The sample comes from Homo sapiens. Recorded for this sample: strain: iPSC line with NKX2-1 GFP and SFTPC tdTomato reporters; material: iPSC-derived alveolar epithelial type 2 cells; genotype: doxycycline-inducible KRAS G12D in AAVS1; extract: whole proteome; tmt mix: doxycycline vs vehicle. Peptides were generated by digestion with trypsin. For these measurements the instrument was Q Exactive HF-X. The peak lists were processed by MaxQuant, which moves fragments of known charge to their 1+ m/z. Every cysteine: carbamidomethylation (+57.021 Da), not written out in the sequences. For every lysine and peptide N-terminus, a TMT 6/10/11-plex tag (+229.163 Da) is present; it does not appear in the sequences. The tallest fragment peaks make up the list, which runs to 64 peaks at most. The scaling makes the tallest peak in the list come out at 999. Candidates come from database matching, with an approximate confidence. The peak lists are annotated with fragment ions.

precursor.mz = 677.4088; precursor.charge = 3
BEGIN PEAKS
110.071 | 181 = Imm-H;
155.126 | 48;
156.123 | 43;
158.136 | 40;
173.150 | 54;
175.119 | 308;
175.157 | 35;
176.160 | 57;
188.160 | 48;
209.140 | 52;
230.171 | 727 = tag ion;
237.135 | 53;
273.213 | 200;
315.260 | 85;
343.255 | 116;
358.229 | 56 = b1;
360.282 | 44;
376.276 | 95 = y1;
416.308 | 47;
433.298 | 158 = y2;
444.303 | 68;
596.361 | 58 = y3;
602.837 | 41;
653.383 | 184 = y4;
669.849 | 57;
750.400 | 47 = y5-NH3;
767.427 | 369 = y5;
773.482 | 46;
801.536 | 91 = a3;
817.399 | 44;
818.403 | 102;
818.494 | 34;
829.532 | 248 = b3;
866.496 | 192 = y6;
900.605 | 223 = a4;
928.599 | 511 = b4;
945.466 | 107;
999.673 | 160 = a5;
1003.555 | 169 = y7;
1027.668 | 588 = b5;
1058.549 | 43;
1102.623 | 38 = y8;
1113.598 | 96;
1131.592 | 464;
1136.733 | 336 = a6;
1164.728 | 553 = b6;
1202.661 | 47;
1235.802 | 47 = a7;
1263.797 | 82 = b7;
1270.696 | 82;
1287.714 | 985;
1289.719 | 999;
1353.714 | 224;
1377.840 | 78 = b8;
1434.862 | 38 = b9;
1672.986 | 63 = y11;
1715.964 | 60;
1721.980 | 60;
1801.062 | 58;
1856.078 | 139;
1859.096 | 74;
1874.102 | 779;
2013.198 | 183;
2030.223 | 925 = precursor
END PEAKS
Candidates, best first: {"QNKVVHVNGYGK": 0.99}
Formula: C83[13C]12H155N22[15N]3O23; Calculated monoisotopic mass: 2029.2041 Da; Precursor error: +0.2 ppm; Share of listed intensity explained: 51%; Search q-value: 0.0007; Protein: Dihydrolipoyl dehydrogenase, mitochondrial (DLD, P09622); Taxon: Homo sapiens; Order not fixed by the main ion series: N2-K3